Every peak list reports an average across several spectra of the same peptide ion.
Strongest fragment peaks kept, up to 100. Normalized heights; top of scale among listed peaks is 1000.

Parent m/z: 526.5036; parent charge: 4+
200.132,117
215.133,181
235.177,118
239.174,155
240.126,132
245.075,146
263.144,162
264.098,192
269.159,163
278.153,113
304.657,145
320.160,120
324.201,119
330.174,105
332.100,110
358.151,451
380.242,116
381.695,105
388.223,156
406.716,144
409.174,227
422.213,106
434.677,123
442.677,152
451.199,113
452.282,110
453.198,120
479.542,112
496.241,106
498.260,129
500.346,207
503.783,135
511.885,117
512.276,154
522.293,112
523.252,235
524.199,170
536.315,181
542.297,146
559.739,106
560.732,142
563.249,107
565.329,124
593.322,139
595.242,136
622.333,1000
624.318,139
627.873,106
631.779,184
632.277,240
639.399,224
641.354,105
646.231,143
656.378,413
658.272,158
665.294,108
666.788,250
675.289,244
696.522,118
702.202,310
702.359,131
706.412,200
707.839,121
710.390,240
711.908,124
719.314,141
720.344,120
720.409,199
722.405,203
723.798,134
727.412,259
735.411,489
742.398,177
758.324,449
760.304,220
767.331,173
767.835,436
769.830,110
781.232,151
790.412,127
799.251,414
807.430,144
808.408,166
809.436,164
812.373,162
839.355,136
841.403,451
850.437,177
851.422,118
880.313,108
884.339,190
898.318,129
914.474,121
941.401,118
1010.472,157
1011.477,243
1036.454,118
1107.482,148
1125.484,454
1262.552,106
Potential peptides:
* LEDIVPSSHN(deam)C(cam)DIPHVNR (0.99)
Mods: deamidation on N10 and carbamidomethylation on C11
Molecular formula: C88H139N27O31S
Bond coverage: 12 of 17
Protein: Eukaryotic translation initiation factor 5A (TIF5A, P80639)
Location: 72-89
Organism: Zea mays
Identified fragments: 388.223 -> y3; 263.144 -> y4^2+; 622.333 -> y5; 735.411 -> y6; 850.437 -> y7; 1010.472 -> y8; 1125.484 -> y9; 563.249 -> y9^2+; 1262.552 -> y10; 631.779 -> y10^2+; 675.289 -> y11^2+; 479.542 -> y12^3+; 767.331 -> y13^2+; 511.885 -> y13^3+; 358.151 -> b3; 841.403 -> b8; 1107.482 -> y9-18; 666.788 -> y11-17^2+; 758.324 -> y13-18^2+; 215.133 -> a2; 409.174 -> internal PSSH; 524.199 -> internal PSSHN(deam); 632.277 -> y10^2+ 13C

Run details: Organism of origin: Zea mays. Ions fragmented via CID.